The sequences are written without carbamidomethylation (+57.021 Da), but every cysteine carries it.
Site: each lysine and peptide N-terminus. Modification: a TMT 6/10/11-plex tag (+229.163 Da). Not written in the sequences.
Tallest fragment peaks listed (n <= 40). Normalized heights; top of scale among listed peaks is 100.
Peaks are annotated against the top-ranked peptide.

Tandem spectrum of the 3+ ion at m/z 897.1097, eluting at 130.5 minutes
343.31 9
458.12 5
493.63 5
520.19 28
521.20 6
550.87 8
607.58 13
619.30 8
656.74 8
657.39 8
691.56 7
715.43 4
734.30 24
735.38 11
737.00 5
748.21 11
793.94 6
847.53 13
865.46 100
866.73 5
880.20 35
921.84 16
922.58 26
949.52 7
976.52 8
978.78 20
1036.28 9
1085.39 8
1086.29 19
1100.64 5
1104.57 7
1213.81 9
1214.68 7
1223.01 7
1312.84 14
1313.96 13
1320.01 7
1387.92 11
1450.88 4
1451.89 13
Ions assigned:
* 520.19 = y4
* 619.30 = y5
* 734.30 = y6
* 847.53 = y7
* 976.52 = y8
* 1104.57 = y9
* 715.43 = b4
* 1100.64 = b8
* 550.87 = b8^2
* 607.58 = b9^2
* 1312.84 = b10
* 656.74 = b10^2
* 737.00 = b11^2
* 921.84 = b14^2
* 978.78 = b15^2
* 1036.28 = b16^2
* 1085.39 = b17^2
* 1223.01 = b19^2
* 1213.81 = b9 or b19-18^2
* 521.20 = y4 M+1
* 735.38 = y6 M+1
* 1313.96 = b10 M+1
Rank 1: ELQDAQADIVCLQEIDVNCAR [firm, 99%]
PTMs: only the fixed ones
Elemental formula: C108[13C]4H186N31[15N]O40S2
Precursor mass error: +0.8 ppm
Matched intensity: 46%
Bond coverage: 12 of 20
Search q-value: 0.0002
Protein's organism: Paratrimastix pyriformis

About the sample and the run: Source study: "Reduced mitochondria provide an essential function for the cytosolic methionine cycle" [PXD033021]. Organism: Paratrimastix pyriformis. Recorded for this sample: material: cells; tmt channels: differential centrifugation subcellular fractions (LOPIT). The peptides come from proteins digested with trypsin. Instrument = Orbitrap Fusion; fragmentation = CID. MS2 resolution: low (0.5 m/z tolerance).